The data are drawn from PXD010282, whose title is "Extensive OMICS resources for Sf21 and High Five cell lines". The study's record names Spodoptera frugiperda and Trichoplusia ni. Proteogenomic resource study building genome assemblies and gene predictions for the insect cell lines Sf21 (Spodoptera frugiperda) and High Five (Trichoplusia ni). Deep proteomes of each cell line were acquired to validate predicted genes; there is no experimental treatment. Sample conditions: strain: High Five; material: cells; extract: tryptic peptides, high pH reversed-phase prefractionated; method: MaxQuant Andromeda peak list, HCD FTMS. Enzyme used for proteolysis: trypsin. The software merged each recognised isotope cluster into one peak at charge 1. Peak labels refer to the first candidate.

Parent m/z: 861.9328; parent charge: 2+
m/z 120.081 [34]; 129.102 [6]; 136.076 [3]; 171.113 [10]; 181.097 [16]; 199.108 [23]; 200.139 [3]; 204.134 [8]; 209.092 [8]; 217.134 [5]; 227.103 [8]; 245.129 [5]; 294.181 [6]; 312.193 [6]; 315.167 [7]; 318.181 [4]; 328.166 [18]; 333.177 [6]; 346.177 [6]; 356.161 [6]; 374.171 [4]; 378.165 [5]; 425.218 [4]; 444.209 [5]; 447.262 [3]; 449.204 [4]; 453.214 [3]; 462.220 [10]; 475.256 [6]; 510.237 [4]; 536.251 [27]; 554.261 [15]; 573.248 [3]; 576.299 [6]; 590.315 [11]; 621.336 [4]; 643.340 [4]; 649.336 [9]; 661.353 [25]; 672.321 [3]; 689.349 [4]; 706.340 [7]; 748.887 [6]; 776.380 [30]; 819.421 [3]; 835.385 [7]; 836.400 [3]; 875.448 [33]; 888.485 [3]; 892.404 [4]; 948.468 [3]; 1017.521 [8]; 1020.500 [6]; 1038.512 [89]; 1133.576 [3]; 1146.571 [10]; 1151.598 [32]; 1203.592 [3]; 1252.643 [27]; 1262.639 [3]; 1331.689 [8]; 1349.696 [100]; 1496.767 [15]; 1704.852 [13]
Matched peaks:
y12: 1349.696
y9: 1038.512
imm F: 120.081
y8: 875.448
y10: 1151.598
y7: 776.380
y11: 1252.643
y6: 661.353
a2: 199.108
b5-H2O: 554.261
y13: 1496.767
y5: 590.315
y4: 462.220
b2: 227.103
b2-H2O: 209.092
y12-H2O: 1331.689
y2: 204.134
y3-H2O: 315.167
internal PTI: 312.193
y1-H2O: 129.102
a3: 346.177
y3: 333.177
internal PTI-H2O: 294.181
y9-H2O: 1020.500
y10++: 576.299
b3-H2O: 356.161
internal PTIY: 475.256
y13++: 748.887
y4-H2O: 444.209
internal PF-CO: 217.134
internal PF: 245.129
internal YVD: 378.165
internal PTIYVD: 689.349
y6-H2O: 643.340
internal YVDA: 449.204
b3: 374.171
y10-H2O: 1133.576
internal AK: 200.139
imm Y: 136.076
b4-H2O: 453.214
Peptide matches: {"EPFPTIYVDAKEEGK": "confident, 99%"}
PTMs: none | Molecular formula: C79H119N17O26 | Theoretical neutral mass: 1721.8512 Da | Precursor error: -0.1 ppm | Intensity explained: 77% | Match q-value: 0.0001 | Protein: Asparagine--tRNA ligase, cytoplasmic (LOC113503013, A0A7E5WIQ6) | Protein's organism: Trichoplusia ni | Measured neutral mass: 1721.851 Da